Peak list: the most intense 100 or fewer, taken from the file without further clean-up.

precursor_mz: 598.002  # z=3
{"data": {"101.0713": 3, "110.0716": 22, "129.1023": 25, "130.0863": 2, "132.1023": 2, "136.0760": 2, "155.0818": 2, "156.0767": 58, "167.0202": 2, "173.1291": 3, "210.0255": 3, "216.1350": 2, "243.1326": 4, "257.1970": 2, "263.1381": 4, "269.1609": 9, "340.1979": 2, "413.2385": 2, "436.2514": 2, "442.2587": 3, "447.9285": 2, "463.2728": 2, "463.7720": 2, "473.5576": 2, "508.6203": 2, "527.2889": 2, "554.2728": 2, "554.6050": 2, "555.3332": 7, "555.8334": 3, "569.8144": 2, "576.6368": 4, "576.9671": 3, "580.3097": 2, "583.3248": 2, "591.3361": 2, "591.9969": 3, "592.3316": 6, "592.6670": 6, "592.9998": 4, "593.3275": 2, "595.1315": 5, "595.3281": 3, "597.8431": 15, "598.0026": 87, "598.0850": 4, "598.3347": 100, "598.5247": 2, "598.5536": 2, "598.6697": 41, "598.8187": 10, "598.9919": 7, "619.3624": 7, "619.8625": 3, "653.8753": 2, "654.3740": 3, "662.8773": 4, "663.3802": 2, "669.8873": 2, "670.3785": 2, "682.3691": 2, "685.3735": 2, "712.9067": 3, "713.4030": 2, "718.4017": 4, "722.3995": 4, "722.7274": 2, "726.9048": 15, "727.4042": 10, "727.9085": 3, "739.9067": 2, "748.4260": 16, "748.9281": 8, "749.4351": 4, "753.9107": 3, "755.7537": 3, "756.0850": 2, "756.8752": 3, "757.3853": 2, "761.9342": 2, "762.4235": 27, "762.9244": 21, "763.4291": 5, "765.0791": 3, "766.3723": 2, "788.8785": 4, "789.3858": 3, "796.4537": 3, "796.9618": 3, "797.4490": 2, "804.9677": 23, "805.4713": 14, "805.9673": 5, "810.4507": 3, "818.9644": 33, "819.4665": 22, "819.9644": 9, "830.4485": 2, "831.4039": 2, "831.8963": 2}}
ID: NRRKAAVEALQSQALH - 0.99
Mods: none; Matched intensity: 66%; Backbone bonds with an ion: 7 of 15; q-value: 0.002; Species: Homo sapiens; Order not shown by the fragments: N1-E8, A9-L10
Explained peaks:
  101.0713 immonium Q
  110.0716 immonium H
  156.0767 y1+
  269.1609 y2+
  340.1979 y3+
  413.2385 internal VEAL
  463.2728 b8++
  463.7720 b8++ M+1
  555.3332 b10++
  555.8334 b10++ M+1
  591.9969 precursor-H2O+++
  592.3316 precursor-NH3+++
  592.6670 precursor-NH3+++ M+1
  592.9998 precursor-NH3+++ M+2
  598.0026 precursor+++
  598.3347 precursor+++ M+1
  598.6697 precursor+++ M+2
  619.3624 b11++
  619.8625 b11++ M+1
  653.8753 b12-H2O++
  654.3740 b12-H2O++ M+1
  662.8773 b12++
  663.3802 b12++ M+1
  726.9048 b13++
  727.4042 b13++ M+1
  727.9085 b13++ M+2
  753.9107 b14-NH3++
  762.4235 b14++
  762.9244 b14++ M+1
  763.4291 b14++ M+2
  810.4507 b15-NH3++
  818.9644 b15++
  819.4665 b15++ M+1
  819.9644 b15++ M+2

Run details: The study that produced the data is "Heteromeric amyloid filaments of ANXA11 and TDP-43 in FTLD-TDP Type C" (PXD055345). Sample source (organism): Homo sapiens. Conditions of this sample: material: prefrontal cortex, sarkosyl-insoluble filament extract; clinical group: FTLD-TDP type C; extract: sarkosyl-insoluble, chymotrypsin digest; fraction: 3. Enzyme used for proteolysis: chymotrypsin. Instrument used: Q Exactive Plus. Fragmentation used: HCD.